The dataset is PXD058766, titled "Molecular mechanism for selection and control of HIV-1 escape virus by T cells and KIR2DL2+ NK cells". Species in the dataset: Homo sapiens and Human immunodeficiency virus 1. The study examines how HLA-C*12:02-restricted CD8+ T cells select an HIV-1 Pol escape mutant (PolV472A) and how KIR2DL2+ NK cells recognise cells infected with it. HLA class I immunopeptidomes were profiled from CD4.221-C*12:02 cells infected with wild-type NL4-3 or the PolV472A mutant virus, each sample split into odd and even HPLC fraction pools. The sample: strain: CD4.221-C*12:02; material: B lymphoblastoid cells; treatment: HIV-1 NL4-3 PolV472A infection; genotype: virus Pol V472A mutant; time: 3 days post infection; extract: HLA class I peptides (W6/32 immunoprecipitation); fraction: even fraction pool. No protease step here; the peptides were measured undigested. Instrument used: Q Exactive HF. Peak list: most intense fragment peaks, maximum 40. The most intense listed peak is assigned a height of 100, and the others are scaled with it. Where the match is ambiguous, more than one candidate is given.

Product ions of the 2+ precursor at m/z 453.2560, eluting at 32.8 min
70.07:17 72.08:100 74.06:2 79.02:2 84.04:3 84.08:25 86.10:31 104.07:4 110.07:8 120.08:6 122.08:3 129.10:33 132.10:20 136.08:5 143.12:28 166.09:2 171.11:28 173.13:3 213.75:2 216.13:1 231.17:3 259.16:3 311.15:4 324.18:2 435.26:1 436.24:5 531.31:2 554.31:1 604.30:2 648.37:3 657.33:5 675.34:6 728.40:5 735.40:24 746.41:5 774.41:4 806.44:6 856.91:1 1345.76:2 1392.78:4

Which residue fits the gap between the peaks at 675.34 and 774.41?
Here the gap is 99.07, a match for valine (V) with its residue mass of 99.07.

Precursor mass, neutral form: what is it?
A neutral mass of 904.497 Da follows from (m/z − 1.00728) × 2.

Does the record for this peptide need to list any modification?
No, there is none to report.

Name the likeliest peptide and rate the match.
VASSRSSVL, high, 99%

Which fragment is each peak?
72.08 [imm(V)], 86.10 [imm(L/I)], 132.10 [y1], 143.12 [a2], 171.11 [b2], 231.17 [y2], 648.37 [y6], 657.33 [b7-H2O], 675.34 [b7], 735.40 [y7], 746.41 [a8], 774.41 [b8], 806.44 [y8]

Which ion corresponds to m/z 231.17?
It is y2 at m/z 231.17: the last 2 residues (VL), charge 1+.